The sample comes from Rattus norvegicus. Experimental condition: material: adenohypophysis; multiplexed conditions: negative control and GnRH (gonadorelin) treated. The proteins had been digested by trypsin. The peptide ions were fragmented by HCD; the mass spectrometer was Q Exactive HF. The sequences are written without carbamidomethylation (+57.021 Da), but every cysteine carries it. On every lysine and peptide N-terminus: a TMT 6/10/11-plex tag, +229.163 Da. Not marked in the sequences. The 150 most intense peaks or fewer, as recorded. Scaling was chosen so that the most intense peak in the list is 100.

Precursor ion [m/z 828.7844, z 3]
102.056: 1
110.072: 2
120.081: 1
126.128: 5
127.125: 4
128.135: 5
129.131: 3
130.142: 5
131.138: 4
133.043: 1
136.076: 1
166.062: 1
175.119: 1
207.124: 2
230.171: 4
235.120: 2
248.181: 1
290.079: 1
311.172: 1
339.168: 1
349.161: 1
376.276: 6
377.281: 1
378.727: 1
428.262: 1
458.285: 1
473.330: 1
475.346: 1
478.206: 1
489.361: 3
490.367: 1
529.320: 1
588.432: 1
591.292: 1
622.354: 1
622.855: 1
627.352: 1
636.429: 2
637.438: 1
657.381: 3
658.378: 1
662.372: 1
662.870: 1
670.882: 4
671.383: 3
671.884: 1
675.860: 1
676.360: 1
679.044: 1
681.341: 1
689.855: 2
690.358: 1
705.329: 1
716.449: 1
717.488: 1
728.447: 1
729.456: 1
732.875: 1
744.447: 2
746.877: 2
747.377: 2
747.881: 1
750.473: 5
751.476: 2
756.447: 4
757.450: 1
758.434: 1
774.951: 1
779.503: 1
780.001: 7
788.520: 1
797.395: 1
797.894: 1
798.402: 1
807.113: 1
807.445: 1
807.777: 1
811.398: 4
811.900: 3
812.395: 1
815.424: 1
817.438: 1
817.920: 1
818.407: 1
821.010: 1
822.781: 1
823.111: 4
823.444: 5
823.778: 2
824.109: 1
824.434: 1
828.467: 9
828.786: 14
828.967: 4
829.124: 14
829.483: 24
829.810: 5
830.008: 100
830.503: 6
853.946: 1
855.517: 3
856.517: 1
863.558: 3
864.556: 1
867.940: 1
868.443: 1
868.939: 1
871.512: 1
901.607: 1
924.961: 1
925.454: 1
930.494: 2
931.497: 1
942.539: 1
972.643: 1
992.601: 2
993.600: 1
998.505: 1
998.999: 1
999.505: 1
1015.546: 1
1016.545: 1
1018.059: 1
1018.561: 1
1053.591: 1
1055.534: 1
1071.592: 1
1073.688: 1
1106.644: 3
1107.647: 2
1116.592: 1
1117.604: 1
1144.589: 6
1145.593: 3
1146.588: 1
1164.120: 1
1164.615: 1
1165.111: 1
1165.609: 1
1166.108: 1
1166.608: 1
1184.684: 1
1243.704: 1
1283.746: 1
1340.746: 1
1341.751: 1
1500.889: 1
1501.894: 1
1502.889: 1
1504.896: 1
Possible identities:
1) GLEQVVCEPHNEINFLK (99%)
Modified residues: only the fixed ones | Matched intensity: 47% | Source protein: Integrin subunit alpha 6 (Itga6, A0ABK0LL92) | Measured neutral mass: 2483.331 Da | Stretches of unproven order: G1-E3
Interpreted peaks:
mz,ion
376.276,y1
489.361,y2
636.429,y3
750.473,y4
863.558,y5
992.601,y6
1106.644,y7
1243.704,y8
622.354,y8 2+
1340.746,y9
670.882,y9 2+
815.424,y11 2+
529.320,b3
657.381,b4
756.447,b5
855.517,b6
1015.546,b7
1144.589,b8
689.855,b10 2+
746.877,b11 2+
811.398,b12 2+
867.940,b13 2+
924.961,b14 2+
998.505,b15 2+
662.372,y9-NH3 2+
681.341,b10-NH3 2+
728.447,a5
1116.592,a8
822.781,precursor-H2O 3+
823.111,precursor-NH3 3+
828.786,precursor 3+
207.124,PH-CO internal
235.120,PH internal
290.079,CE internal
349.161,PHN internal
478.206,EPHN internal
591.292,PHNEI internal
705.329,PHNEIN internal
102.056,imm E
110.072,imm H
120.081,imm F
133.043,imm C(cam)
230.171,tag ion
126.128,reporter ion
127.125,reporter ion
128.135,reporter ion
129.131,reporter ion
130.142,reporter ion
131.138,reporter ion
377.281,y1 isotope
490.367,y2 isotope
622.855,y8 2+ isotope
637.438,y3 isotope
658.378,b4 isotope
662.870,y9-NH3 2+ isotope
671.383,y9 2+ isotope
671.884,y9 2+ 2nd isotope
690.358,b10 2+ isotope
729.456,a5 isotope
747.377,b11 2+ isotope
747.881,b11 2+ 2nd isotope
751.476,y4 isotope
757.450,b5 isotope
811.900,b12 2+ isotope
812.395,b12 2+ 2nd isotope
823.444,precursor-NH3 3+ isotope
823.778,precursor-NH3 3+ 2nd isotope
824.109,precursor-NH3 3+ 3rd isotope
829.124,precursor 3+ isotope
856.517,b6 isotope
864.556,y5 isotope
868.443,b13 2+ isotope
868.939,b13 2+ 2nd isotope
925.454,b14 2+ isotope
993.600,y6 isotope
998.999,b15 2+ isotope
999.505,b15 2+ 2nd isotope
1016.545,b7 isotope
1107.647,y7 isotope
1117.604,a8 isotope
1145.593,b8 isotope
1146.588,b8 2nd isotope
1341.751,y9 isotope